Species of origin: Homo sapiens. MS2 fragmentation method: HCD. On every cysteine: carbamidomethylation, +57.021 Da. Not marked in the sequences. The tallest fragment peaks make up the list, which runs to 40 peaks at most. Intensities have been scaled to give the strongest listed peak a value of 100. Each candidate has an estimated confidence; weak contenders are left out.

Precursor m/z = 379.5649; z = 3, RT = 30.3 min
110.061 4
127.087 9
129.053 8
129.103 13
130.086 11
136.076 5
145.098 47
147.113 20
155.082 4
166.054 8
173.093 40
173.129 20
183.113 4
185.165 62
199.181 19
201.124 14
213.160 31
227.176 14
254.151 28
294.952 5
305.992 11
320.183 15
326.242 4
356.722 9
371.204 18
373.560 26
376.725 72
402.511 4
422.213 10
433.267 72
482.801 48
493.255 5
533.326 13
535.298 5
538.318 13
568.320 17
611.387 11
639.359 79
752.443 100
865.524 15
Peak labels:
147.11 → y1 +K
568.32 → y5
639.36 → y6 +A
320.18 → y6(2+)
752.44 → y7 +L
376.73 → y7(2+)
865.52 → y8 +I
433.27 → y8(2+)
482.80 → y9(2+) +V
533.33 → y10(2+) +T
173.09 → b2 +AT
129.10 → y1-H2O
130.09 → y1-NH3
201.12 → y2-NH3
155.08 → b2-H2O
254.15 → b3-H2O
145.10 → a2
373.56 → p-H2O(3+)
185.17 → int. VI-CO
199.18 → int. IL-CO
213.16 → int. VI
227.18 → int. IL
326.24 → int. VIL
422.21 → int. ANHV
Top candidate: ATVILANHVAK
Confidence in the match: 99%
Mods: none
Intensity explained: 85%
Cleavages seen: 7 of 10
Protein: DNA replication licensing factor MCM2 (MCM2, P49736)
Protein's organism: Homo sapiens
Precursor neutral mass: 1135.673 Da
Order not shown by the fragments: N7-A10